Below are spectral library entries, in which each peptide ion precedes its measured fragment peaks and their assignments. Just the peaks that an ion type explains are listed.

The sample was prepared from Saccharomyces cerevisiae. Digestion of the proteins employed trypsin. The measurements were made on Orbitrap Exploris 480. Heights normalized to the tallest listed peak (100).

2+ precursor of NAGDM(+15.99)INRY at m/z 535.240
136.076 (19) immonium Y
158.092 (88) a2
169.061 (7) b2-NH3
186.088 (42) b2
226.082 (6) b3-NH3
244.093 (7) internal AGD
263.070 (5) internal DM(+15.99)
320.091 (7) internal GDM(+15.99)
338.185 (9) y2
358.136 (7) b4
435.196 (6) y3-NH3
452.224 (52) y3
565.309 (33) y4
648.345 (32) y5-CH4SO
712.342 (28) y5
763.372 (21) y6-CH4SO
820.392 (100) y7-CH4SO
827.368 (11) y6
866.378 (5) y7-H2O
884.392 (75) y7
891.427 (7) y8-CH4SO
955.429 (8) y8
Match confidence: high, 99%

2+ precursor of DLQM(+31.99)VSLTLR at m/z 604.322
101.071 (31) immonium Q
158.092 (2) y1-NH3
175.119 (17) y1
187.108 (3) internal VS
201.124 (92) a2
229.118 (25) b2
242.150 (4) internal LQ
263.106 (3) internal M(+31.99)V
264.102 (2) internal QM(+31.99)-CO
271.177 (4) y2-NH3
288.202 (8) y2
292.097 (13) internal QM(+31.99)
339.165 (3) b3-H2O
357.177 (15) b3
389.251 (20) y3
391.166 (2) internal QM(+31.99)V
481.261 (46) y8-H2O 2+
490.269 (2) y8 2+
502.336 (19) y4
520.209 (16) b4
571.354 (3) y5-H2O
589.367 (93) y5
670.428 (2) y6-H2O
688.435 (58) y6
834.442 (2) y7-NH3
851.466 (100) y7
962.500 (35) y8-NH3
979.524 (58) y8
Match confidence: fairly high, 90%